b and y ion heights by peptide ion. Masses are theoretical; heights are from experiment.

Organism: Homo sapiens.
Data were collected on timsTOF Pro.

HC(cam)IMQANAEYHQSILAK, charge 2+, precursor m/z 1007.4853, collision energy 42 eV
(1344.691 82) y12
(1088.573 47) y9
(1055.440 36) b9
(855.360 61) b7
(796.468 62) y7
(741.317 61) b6
(670.280 100) b5
(542.221 64) b4
(531.350 36) y5
(411.181 71) b3

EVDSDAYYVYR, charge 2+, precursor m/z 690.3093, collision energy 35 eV
(1151.500 56) y9
(949.441 44) y7
(834.414 63) y6
(763.377 42) y5
(600.314 100) y4
(437.251 65) y3

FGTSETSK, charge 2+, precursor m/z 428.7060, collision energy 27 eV
(709.336 71) y7
(652.315 50) y6
(551.267 41) y5
(464.235 56) y4
(335.193 100) y3

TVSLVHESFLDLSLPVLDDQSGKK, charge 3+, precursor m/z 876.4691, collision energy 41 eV
(1514.806 23) y14
(1428.737 36) b13
(1341.705 47) b12
(1286.695 30) y12
(1228.621 76) b11
(1214.142 85) y22++
(1199.663 34) y11
(1114.084 61) y20++
(1113.594 54) b10
(1105.073 50) b20++
(1086.579 97) y10
(1064.550 38) y19++
(1000.510 43) b9
(989.526 70) y9
(931.499 96) y17++
(890.458 86) y8
(777.374 98) y7
(771.414 35) b14++
(766.409 44) b7
(714.872 74) b13++
(700.393 73) y13++
(671.356 78) b12++
(662.347 39) y6
(637.367 30) b6
(614.814 46) b11++
(600.335 74) y11++
(557.301 70) b10++
(547.320 100) y5
(543.793 77) y10++
(419.261 46) y4
(401.239 71) b4

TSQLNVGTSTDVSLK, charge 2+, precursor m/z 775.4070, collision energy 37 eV
(1403.701 1) b14
(1361.727 3) y13
(1233.668 7) y12
(1203.585 1) b12
(1120.584 28) y11
(1104.517 2) b11
(1006.542 26) y10
(907.473 100) y9
(888.442 2) b9
(850.452 25) y8
(801.410 4) b8
(749.404 19) y7
(700.362 4) b7
(662.372 8) y6
(643.341 30) b6
(561.324 2) y5
(544.273 18) b5
(446.297 26) y4
(430.230 6) b4
(347.229 13) y3
(317.146 26) b3
(260.197 11) y2

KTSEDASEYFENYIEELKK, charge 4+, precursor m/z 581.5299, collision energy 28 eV
(1312.678 12) y10
(1287.538 44) b11
(1165.610 24) y9
(1036.567 32) y8
(1011.427 28) b9
(922.524 46) y7
(848.363 61) b8
(802.896 37) y12++
(759.461 14) y6
(738.374 38) y11++
(719.321 46) b7
(701.294 41) b12++
(656.843 35) y10++
(646.377 41) y5
(632.289 100) b6
(561.251 59) b5
(517.334 49) y4
(388.292 38) y3
(317.182 44) b3

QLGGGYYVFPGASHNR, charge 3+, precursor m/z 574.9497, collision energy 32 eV
(1147.564 5) y10
(985.478 3) b9
(984.501 7) y9
(885.433 61) y8
(838.409 8) b8
(741.350 6) y14++
(739.341 19) b7
(738.364 100) y7
(641.311 30) y6
(584.290 7) y5
(576.278 13) b6
(513.253 19) y4
(492.754 12) y9++
(443.220 12) y8++
(426.221 10) y3
(413.214 10) b5
(369.686 12) y7++
(321.159 9) y6++
(289.162 7) y2
(242.150 12) b2

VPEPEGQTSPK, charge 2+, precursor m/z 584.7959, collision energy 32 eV
(1069.516 25) y10
(972.463 39) y9
(843.421 100) y8
(746.368 48) y7
(617.325 59) y6
(326.171 82) b3
(244.166 85) y2

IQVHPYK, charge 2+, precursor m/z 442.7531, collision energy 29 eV
(771.415 100) y6
(643.356 38) y5
(544.288 43) y4
(407.229 99) y3
(341.218 57) b3
(310.176 42) y2
(242.150 64) b2

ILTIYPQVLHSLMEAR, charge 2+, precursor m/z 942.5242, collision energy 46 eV
(1443.741 89) y12
(1280.678 60) y11
(1055.567 52) y9
(956.498 64) y8
(928.550 27) b8
(843.414 66) y7
(829.482 7) b7
(706.355 69) y6
(506.239 67) y4
(441.307 86) b4
(328.223 100) b3

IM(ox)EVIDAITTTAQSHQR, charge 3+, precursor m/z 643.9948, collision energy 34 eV
(1328.655 43) y12
(1142.591 17) y10
(1029.507 32) y9
(928.460 49) y8
(901.470 32) b8
(827.412 51) y7
(814.403 12) b15++
(788.386 47) b7
(726.364 61) y6
(717.349 21) b6
(664.831 43) y12++
(655.327 42) y5
(607.318 100) y11++
(602.322 14) b5
(571.799 20) y10++
(527.268 73) y4
(489.238 31) b4
(464.733 22) y8++
(440.236 35) y3
(414.210 34) y7++
(303.178 28) y2
(261.127 35) b2